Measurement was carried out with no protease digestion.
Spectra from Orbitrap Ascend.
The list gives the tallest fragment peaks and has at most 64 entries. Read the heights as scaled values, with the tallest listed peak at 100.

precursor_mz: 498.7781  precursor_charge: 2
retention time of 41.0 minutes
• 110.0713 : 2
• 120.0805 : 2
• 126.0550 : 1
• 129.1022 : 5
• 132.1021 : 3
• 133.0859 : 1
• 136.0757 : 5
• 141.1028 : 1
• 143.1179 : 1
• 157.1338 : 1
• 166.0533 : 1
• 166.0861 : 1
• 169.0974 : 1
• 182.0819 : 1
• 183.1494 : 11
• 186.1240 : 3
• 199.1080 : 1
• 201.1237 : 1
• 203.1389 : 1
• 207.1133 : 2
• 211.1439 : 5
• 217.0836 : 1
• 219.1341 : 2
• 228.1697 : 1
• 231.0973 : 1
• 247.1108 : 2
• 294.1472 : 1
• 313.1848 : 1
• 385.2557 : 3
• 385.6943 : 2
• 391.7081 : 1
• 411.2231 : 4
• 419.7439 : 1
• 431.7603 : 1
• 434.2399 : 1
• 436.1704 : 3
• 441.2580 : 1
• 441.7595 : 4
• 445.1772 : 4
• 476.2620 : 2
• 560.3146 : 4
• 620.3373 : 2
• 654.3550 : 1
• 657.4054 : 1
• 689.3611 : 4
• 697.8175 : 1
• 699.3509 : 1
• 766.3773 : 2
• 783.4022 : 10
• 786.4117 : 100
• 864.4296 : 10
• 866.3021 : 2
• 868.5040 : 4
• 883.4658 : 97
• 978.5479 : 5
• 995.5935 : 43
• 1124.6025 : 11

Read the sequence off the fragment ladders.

The precursor ion at m/z 498.7781 carries charge 2+, so its neutral mass is 995.542 Da.

y series read C-terminus first; origin at water plus a proton (19.018):
y1 132.1021: +113.0843 = L/I
y2 219.1341: +87.0320 = S
y? 560.3146: +341.1805 = a stretch of undetermined residues
y? 689.3611: +129.0465 = E
y? 786.4117: +97.0506 = P
y? 883.4658: +97.0541 = P
Final y -> MH+: 113.08 = L/I

Sequence with mass gaps: LPPE[gap 341.1805]SL. L stands for leucine or isoleucine, which have the same mass.

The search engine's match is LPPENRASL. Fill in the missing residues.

341.1805: NRA, 341.181 by calculation
Calculated mass 995.540 Da; observed 995.542 Da.

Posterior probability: 99%
Interpreted peaks: 132.1021 -> y1, 183.1494 -> a2, 201.1237 -> y2-H2O, 211.1439 -> b2, 219.1341 -> y2, 560.3146 -> y5, 689.3611 -> y6, 786.4117 -> y7, 883.4658 -> y8